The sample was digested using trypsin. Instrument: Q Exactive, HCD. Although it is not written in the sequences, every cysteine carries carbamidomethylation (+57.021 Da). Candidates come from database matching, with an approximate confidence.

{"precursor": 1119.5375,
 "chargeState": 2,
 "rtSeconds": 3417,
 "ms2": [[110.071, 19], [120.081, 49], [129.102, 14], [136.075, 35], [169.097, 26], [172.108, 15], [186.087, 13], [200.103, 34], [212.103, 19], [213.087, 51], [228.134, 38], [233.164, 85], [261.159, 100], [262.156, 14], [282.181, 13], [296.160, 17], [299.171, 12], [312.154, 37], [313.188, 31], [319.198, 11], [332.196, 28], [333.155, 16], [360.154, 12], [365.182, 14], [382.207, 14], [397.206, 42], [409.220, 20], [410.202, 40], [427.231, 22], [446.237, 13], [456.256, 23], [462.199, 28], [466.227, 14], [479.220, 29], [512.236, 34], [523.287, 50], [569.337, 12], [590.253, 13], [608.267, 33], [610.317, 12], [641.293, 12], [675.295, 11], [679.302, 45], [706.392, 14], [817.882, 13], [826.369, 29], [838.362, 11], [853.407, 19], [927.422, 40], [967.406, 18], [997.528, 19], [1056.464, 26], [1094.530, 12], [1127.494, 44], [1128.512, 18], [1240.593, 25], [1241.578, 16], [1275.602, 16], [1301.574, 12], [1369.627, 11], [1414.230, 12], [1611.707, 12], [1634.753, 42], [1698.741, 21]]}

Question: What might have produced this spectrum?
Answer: QALNLSNEQLAETFAEW(diox)NK [high]

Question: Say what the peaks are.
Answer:
  120.081 imm(F)
  129.102 y1-18
  172.108 a2
  200.103 b2
  228.134 int LN
  261.159 y2
  296.160 b3-17
  299.171 int ALN
  313.188 b3
  409.220 b4-18
  410.202 b4-17
  427.231 b4
  462.199 y3-17
  479.220 y3
  523.287 b5-17
  590.253 y4-18
  608.267 y4
  610.317 b6-17
  679.302 y5
  826.369 y6
  853.407 b8-17
  927.422 y7
  1056.464 y8
  1094.530 b10-17
  1127.494 y9
  1240.593 y10
  1611.707 y13
  1698.741 y14

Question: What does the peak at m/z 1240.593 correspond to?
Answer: m/z 1240.593, ion y10, the last 10 residues (LAETFAEWNK), charge 1+.

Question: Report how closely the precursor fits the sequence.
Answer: Theoretical m/z = 1119.5373, thus error = +0.2 ppm.